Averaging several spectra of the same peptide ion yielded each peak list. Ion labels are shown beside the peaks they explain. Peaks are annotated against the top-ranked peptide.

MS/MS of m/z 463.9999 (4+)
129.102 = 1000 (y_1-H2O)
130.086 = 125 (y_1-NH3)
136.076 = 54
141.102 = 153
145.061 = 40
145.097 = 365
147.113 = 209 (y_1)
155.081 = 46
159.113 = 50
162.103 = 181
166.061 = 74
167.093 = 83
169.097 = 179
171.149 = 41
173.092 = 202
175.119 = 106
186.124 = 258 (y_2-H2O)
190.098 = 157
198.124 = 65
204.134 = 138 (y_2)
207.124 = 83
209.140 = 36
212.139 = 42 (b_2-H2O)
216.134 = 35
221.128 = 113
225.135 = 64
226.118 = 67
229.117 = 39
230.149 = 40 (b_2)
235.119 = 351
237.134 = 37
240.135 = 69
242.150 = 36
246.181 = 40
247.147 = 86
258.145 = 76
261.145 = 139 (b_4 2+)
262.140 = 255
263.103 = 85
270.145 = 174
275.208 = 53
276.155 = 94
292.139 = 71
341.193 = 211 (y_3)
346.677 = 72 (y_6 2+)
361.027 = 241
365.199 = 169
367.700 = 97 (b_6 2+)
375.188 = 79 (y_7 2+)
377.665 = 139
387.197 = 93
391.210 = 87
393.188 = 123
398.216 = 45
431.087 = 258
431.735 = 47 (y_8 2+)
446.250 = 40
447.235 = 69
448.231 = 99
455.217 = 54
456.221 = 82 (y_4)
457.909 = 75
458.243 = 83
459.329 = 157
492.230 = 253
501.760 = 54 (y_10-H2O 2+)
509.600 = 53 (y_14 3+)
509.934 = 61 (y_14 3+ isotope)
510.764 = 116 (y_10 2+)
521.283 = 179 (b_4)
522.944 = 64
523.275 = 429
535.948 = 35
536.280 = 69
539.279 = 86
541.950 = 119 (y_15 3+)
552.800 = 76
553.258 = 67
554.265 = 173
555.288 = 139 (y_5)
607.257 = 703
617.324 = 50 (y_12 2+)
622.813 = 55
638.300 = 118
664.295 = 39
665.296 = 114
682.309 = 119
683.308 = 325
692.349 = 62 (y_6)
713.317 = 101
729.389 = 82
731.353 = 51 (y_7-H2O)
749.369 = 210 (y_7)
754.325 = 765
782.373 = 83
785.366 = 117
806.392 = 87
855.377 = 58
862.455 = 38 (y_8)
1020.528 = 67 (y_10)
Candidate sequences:
#1 TKPH[Carbamidomethyl]VNVGTIGHVDHGK | 75%
#2 [Carbamidomethyl]-TKPHVNVGTIGHVDHGK | 25%

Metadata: Source species: Escherichia coli. Tandem mass spectra were obtained by HCD.